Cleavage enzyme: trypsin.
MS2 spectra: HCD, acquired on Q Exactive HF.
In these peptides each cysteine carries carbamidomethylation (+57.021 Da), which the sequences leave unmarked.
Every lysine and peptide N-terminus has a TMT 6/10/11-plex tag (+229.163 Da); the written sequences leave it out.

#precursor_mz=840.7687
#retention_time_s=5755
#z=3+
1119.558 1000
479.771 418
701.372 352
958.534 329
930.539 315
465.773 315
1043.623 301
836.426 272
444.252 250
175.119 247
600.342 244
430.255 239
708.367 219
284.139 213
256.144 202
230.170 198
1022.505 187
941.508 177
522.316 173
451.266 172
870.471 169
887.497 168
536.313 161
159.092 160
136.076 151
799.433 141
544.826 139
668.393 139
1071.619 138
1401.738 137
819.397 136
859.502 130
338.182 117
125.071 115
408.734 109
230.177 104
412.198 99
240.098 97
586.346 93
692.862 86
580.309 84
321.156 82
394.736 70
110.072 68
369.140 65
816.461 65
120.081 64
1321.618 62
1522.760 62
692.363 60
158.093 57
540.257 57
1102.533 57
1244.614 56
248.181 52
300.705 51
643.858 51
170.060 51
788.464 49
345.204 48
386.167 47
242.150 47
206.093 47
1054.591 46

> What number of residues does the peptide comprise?
Number of residues: 19.

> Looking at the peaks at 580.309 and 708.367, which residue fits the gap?
Delta = 128.058; match: glutamine (Q) (residue mass 128.059).

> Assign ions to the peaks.
136.076  immonium Y
158.093  y1-17
159.092  immonium W
175.119  y1
230.170  cleaved tag
242.150  int LQ
256.144  int PW-28
284.139  int PW
321.156  y2-17
338.182  y2
386.167  int QQE
408.734  b5^2+
412.198  int PWQ
444.252  b6^2+
451.266  y3
479.771  b7^2+
536.313  b8^2+
540.257  int PWQQ
580.309  y4
600.342  b9^2+
643.858  b10^2+
668.393  b4-17
692.363  b11-18^2+
692.862  b11-17^2+
701.372  b11^2+
708.367  y5
788.464  a5
799.433  b5-17
816.461  b5
819.397  y6-17
836.426  y6
859.502  a6
870.471  b6-17
887.497  b6
930.539  a7
941.508  b7-17
958.534  b7
1022.505  y7
1043.623  a8
1054.591  b8-17
1071.619  b8
1102.533  y8-17
1119.558  y8
1321.618  y10
1401.738  b11

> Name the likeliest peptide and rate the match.
#1 IREGMAALQSDPWQQELYR: 0.99

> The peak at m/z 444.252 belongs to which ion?
The signal at m/z 444.252 corresponds to b6^2+, namely the first 6 residues (IREGMA), charge 2+.

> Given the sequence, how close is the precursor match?
Compared with the calculated m/z (840.7671), the error amounts to +1.9 ppm.

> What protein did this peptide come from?
Very long-chain specific acyl-CoA dehydrogenase, mitochondrial (ACADVL, P49748), residues 614 to 632.

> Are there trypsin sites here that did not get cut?
Total missed: 1 (after R2).